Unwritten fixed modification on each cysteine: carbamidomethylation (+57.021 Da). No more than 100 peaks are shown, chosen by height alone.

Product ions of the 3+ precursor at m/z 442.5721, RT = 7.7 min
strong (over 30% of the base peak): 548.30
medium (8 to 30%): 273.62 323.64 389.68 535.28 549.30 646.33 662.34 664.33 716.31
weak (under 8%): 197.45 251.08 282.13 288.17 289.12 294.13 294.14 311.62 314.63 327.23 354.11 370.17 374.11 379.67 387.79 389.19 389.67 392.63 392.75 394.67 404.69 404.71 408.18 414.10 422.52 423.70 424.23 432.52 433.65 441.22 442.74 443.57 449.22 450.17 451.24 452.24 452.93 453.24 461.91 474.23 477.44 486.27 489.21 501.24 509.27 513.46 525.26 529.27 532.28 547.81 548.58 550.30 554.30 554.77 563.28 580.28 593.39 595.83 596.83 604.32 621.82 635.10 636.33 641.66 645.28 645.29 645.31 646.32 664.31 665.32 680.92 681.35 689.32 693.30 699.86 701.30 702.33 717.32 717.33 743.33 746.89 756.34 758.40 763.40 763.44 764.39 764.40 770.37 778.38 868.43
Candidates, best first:
* RHPTATNPYIR (confidence 0.99)
Formula: C58H92N20O16 | Calculated mass: 1324.7000 Da | Mass error: -4.2 ppm | Backbone bonds with an ion: 6 of 10 | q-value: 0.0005 | Precursor neutral mass: 1324.694 Da
Matched peaks: y2 = 288.17; y3 = 451.24; y4 = 548.30; y5 = 662.34; y6 = 763.40; b2 = 294.13; b5 = 563.28; b6 = 664.33; b7 = 778.38; b7++ = 389.68; b6-H2O = 646.33; b6-H2O++ = 323.64; a5 = 535.28; b5-NH3++ or b5-H2O++ = 273.62; b6 isotope = 665.32

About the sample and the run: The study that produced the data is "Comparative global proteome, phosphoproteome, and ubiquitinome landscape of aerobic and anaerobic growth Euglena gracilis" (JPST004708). The sample is from Euglena gracilis. Conditions of this sample: strain: NIES-48; material: cells; treatment: anaerobic (sealed, dark, no shaking, 2 days); medium: nitrogen-free modified Cramer-Myers medium pH 3.5; extract: K-epsilon-GG ubiquitin remnant peptide enrichment; method: timsTOF HT, 60 min gradient, DDA. Digestion of the proteins employed trypsin. Fragment tolerance: 0.5 m/z.